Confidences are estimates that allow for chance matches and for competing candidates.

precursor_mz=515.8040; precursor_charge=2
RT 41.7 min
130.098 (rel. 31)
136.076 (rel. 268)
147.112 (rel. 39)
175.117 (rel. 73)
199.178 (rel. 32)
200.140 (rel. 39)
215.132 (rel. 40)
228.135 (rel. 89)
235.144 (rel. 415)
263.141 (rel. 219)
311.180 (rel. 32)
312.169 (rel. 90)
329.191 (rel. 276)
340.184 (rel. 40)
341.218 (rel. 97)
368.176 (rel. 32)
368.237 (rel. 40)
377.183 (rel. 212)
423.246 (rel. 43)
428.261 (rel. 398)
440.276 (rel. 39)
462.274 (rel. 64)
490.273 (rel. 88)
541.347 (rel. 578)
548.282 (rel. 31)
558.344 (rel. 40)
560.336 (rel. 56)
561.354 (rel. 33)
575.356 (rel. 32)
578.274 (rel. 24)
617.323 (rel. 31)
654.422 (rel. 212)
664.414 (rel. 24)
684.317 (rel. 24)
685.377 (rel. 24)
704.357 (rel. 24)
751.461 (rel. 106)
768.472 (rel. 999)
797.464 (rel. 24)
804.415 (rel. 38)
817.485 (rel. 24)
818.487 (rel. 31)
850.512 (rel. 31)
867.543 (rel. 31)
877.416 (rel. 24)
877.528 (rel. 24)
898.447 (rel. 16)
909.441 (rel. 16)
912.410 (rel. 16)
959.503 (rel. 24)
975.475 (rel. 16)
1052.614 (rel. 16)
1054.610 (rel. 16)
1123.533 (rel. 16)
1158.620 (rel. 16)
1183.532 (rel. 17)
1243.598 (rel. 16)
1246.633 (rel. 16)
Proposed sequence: YVNLIVPGR
ID confidence: almost certain, 99%
Lower-ranked matches: none close
Chemical formula: C48H79N13O12
Calculated mass: 1029.5971 Da
Precursor error: -3.6 ppm
Matched intensity: 79%
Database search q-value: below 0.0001
Precursor neutral mass: 1029.593 Da
What each peak is: y7 at 768.472 | y5 at 541.347 | a2 at 235.144 | y4 at 428.261 | y3 at 329.191 | immonium Y at 136.076 | b2 at 263.141 | b3 at 377.183 | y6 at 654.422 | int(NLI) at 341.218 | y3-NH3 at 312.169 | int(NL) at 228.135 | b4 at 490.273 | y1 at 175.117 | a4 at 462.274 | int(NL-CO) at 200.140 | y3-H2O at 311.180 | y8-NH3 at 850.512 | y8 at 867.543

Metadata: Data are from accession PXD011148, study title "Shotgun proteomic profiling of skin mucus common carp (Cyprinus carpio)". Sample species: Cyprinus carpio. Sample conditions: material: skin mucus; treatment: Ichthyophthirius multifiliis exposure by cohabitation; time: 1 day post-exposure; group: exposed 1 day. Protease used: trypsin. These spectra were measured on TripleTOF 5600.